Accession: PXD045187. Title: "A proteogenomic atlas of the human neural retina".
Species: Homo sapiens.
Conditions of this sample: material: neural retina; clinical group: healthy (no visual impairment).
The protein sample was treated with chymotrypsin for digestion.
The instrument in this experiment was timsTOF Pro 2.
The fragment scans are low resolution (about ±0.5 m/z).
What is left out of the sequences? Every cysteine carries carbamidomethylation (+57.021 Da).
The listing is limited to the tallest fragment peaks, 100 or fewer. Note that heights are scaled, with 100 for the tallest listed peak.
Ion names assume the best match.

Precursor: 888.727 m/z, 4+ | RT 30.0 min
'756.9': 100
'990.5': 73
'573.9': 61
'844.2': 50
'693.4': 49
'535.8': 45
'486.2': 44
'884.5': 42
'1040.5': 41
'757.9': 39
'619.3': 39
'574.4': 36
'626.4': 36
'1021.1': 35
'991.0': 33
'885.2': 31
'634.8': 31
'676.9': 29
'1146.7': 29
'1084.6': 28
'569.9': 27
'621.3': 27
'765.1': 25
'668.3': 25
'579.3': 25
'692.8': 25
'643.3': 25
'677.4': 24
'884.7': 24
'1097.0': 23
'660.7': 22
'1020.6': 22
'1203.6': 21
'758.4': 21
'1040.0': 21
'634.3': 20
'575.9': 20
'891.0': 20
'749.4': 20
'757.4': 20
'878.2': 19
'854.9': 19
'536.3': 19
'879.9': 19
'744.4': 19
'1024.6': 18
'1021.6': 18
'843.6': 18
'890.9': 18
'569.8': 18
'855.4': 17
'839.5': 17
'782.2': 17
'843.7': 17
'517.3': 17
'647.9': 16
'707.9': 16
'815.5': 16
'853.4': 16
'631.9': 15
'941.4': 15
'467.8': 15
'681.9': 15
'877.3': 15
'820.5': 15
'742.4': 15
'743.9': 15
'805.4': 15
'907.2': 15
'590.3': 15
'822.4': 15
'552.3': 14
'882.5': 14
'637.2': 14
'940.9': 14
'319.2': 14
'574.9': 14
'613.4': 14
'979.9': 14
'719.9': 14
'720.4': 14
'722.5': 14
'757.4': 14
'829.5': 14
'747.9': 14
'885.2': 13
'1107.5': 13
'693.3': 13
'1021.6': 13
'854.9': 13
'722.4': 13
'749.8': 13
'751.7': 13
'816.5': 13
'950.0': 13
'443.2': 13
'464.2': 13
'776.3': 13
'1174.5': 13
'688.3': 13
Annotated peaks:
- y6, 722.5
- y10, 1146.7
- y10++, 573.9
- y19++, 1021.1
- y20++, 1084.6
- b4, 443.2
- b8++, 486.2
- b9++, 535.8
- b17++, 940.9
- b18++, 990.5
- b19++, 1040.5
- b22++, 1203.6
- b13++ or y21+++, 756.9
- p-H2O++++, 884.5
Match: GNRDYIDHVSQVQPVDGVVLVDPDLVKGKKVY (firm)
Chemical formula: C159H255N43O49
Backbone bonds with an ion: 10 of 31
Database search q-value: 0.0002
Protein: S-arrestin (SAG, P10523)
Species: Homo sapiens
Measured neutral mass: 3550.879 Da
Order not shown by the fragments: G1-D4, Y5-H8, S10-V12, P14-G17, L20-D22, P23-V26, K27-Y32